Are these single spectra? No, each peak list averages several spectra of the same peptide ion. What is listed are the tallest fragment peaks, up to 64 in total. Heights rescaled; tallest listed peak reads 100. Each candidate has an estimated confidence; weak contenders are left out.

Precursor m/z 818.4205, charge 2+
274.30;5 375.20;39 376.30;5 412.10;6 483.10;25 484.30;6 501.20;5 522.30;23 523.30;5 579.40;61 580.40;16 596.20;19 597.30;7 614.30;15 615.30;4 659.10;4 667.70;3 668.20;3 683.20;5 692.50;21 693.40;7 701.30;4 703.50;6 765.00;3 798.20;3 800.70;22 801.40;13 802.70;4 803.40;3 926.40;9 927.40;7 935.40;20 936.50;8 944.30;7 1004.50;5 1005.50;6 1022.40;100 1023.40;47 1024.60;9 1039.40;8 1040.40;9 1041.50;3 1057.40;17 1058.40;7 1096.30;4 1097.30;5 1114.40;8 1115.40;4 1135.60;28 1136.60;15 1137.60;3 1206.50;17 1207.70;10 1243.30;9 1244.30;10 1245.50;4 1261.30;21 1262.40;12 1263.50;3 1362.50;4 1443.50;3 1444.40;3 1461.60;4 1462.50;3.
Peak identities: y3 +TVR 375.20, y4 +F 522.30, y5 +G 579.40, y6 +L 692.50, y8 +NE 935.40, y9 +S 1022.40, y10 +I 1135.60, y11 +A 1206.50, y13++ +AQ 703.50, b5 501.20, b6 +I 614.30, b7 +S 701.30, b9 +NE 944.30, b10 +L 1057.40, b11 +G 1114.40, b13 +FT 1362.50, b14 +V 1461.60, y7-H2O 803.40, y9-H2O 1004.50, y9-NH3 1005.50, b4-H2O 412.10, b5-H2O 483.10, b6-H2O 596.20, b7-H2O 683.20, b8-NH3 798.20, b9-H2O 926.40, b10-H2O 1039.40, b10-NH3 1040.40, y3 isotope 376.30, y4 isotope 523.30, y5 isotope 580.40, b6 isotope 615.30, y6 isotope 693.40, y8 isotope 936.50, y9 isotope 1023.40, b10-NH3 isotope 1041.50, b10 isotope 1058.40, b11 isotope 1115.40, y10 isotope 1136.60, y11 isotope 1207.70, b14 isotope 1462.50
Peptide call: ETAQAISNELGFTVR
Match probability: 99%
PTMs: none | Elemental formula: C70H114N20O25 | Matched intensity: 79% | Protein match: DNA-binding transcriptional repressor YiaJ (yiaJ, P37671) | Protein positions: 261-275 | Organism: Escherichia coli | Order not shown by the fragments: E1-T2, A3-Q4, N8-E9

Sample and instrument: The analysed material came from Escherichia coli. Method used for fragmentation: CID. Low-resolution MS/MS; allow 0.5 m/z on fragment masses.